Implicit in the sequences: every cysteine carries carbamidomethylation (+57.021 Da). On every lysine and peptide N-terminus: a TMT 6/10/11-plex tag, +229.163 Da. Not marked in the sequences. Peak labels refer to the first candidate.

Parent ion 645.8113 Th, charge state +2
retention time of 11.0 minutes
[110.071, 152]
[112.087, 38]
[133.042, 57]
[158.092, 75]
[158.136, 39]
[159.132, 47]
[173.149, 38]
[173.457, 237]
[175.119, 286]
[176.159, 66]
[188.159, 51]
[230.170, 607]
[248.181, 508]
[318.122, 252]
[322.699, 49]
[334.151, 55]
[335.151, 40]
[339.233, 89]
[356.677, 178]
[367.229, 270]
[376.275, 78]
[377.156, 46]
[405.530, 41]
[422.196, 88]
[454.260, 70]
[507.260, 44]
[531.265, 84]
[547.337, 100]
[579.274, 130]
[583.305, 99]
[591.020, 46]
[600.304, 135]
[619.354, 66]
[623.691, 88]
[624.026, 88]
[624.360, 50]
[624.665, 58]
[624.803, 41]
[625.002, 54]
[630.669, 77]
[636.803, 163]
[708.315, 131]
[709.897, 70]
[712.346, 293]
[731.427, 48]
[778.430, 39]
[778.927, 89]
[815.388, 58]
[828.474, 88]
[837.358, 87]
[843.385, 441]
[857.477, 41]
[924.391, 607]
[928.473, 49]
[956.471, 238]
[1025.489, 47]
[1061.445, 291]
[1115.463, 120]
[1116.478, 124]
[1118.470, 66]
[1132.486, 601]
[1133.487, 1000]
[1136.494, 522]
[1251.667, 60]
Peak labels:
  924.391 y7
  230.170 intact tag
  843.385 b5
  712.346 b4
  175.119 y1
  367.229 b1
  318.122 y2-17
  956.471 b6
  356.677 b4^2
  636.803 p-18^2
  110.071 imm(H)
  708.315 y5
  579.274 y4
  583.305 b3
  339.233 a1
  422.196 b5^2
  837.358 y6
  158.092 y1-17
  454.260 b2
  815.388 a5
  133.042 imm(C(cam))
  928.473 a6
  335.151 y2
  112.087 imm(R-17)
First choice: HSEEMICR, probability 0.99
Mods: only the fixed ones | Molecular formula: C49[13C]4H88N15[15N]O17S2 | Calculated mass: 1289.6059 Da | Error: +1.6 ppm | Explained intensity: 45% | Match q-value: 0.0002 | Source protein: E3 ubiquitin-protein ligase RNF213 (RNF213, Q63HN8) | Observed mass: 1289.608 Da | Order not shown by the fragments: none

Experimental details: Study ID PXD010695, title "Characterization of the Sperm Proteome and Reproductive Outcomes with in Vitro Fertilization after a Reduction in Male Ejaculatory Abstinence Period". The biological material was derived from Homo sapiens. Sample conditions: material: sperm from semen; clinical group: normal. Proteins were digested with trypsin. Instrument: Orbitrap Fusion, HCD.